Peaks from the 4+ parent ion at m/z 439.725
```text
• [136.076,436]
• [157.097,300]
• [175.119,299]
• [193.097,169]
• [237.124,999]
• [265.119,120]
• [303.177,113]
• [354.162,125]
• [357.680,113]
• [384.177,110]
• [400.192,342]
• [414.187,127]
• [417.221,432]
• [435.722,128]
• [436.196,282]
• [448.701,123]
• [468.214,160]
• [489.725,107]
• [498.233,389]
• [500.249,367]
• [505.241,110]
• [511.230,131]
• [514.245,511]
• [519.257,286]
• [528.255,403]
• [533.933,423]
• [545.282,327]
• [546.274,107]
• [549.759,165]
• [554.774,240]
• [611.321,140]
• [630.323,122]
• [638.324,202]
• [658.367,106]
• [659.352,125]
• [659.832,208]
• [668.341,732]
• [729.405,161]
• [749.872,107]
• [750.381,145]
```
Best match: GVTYNIIVEALQNQR with a calcium ion in place of two protons (+37.947 Da); the site is not settled (90%)
Source protein: Fibronectin (Fn1, P11276); Organism: Mus musculus; Neutral mass: 1754.871 Da
Peaks accounted for:
y1	175.119
y2	303.177
y3	417.221
y4	545.282
y5	658.367
y6	729.405
y7 2+	448.701
y8 2+	498.233
y9 2+	554.774
y10 2+	611.321
y11 2+	668.341
y12 2+	749.872
b2	157.097
y3-NH3	400.192
y4-NH3	528.255
y8-NH3 2+	489.725
y11-NH3 2+	659.832
b6-H2O	630.323
int(TY-CO)	237.124
int(TY)	265.119
Imm-Y	136.076
y12 2+ isotope	750.381

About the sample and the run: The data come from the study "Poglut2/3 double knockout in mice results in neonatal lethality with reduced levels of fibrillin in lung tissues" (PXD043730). Source organism: Mus musculus. The proteins were cleaved with trypsin. Instrument used: Q Exactive. Fragmentation used: HCD.